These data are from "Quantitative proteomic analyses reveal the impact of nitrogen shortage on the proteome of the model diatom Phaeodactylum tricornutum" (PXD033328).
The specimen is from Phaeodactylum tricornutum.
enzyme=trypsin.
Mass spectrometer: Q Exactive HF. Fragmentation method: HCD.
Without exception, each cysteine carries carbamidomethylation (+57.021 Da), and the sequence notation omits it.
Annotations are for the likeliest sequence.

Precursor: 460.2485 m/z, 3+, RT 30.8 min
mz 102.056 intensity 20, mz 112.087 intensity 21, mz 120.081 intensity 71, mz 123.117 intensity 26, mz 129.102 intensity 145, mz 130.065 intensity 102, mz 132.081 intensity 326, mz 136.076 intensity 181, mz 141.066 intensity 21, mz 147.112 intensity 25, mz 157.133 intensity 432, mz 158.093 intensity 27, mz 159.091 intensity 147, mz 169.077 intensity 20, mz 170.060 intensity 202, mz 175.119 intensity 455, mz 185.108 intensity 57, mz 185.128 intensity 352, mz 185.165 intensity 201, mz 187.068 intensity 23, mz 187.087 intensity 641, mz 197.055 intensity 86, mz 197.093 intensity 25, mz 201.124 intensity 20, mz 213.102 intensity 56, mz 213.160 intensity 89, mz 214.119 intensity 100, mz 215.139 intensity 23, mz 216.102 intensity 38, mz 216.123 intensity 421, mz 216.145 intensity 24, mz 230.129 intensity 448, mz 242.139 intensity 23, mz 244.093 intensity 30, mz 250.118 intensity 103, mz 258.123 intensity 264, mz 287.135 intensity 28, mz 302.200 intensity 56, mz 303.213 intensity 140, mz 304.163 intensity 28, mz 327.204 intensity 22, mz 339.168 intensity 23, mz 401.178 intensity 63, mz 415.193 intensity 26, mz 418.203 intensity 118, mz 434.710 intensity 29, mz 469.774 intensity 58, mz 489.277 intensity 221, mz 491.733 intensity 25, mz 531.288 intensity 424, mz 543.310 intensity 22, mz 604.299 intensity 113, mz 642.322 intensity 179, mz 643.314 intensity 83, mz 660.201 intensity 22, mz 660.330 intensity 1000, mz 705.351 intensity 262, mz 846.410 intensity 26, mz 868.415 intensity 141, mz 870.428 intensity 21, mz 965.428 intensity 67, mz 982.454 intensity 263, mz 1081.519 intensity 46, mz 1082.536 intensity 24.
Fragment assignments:
| m/z | ion |
|---|---|
| 175.12 | y1 |
| 157.13 | a2 |
| 185.13 | b2 |
| 982.45 | y8 |
| 705.35 | y6 |
| 489.28 | y4 |
| 136.08 | immonium Y |
| 868.42 | y7 |
| 303.21 | y2 |
| 604.30 | y5 |
| 965.43 | y8-NH3 |
| 1081.52 | y9 |
| 434.71 | y7++ |
| 158.09 | y1-NH3 |
| 491.73 | y8++ |
| 327.20 | int LVN |
| 112.09 | immonium R-NH3 |
| 102.06 | immonium E |
Plausible peptides:
#1 IALVNYTDGEKR, probability 0.99
PTMs: none
Mass error: -1.1 ppm
Share of listed intensity explained: 32%
Bond coverage: 9 of 11
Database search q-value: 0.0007
Protein match: Large ribosomal subunit protein uL2c (rpl2, A0T0I1)
Location: 91-102
Species: Phaeodactylum tricornutum
Precursor neutral mass: 1377.724 Da
Stretches of unproven order: I1-A2, G9-E10
Likely also present: AWELNER (2+, m/z 459.23): b2 258.12, y2 304.16, y3 418.20, y4 531.29, y5 660.33, y6 846.41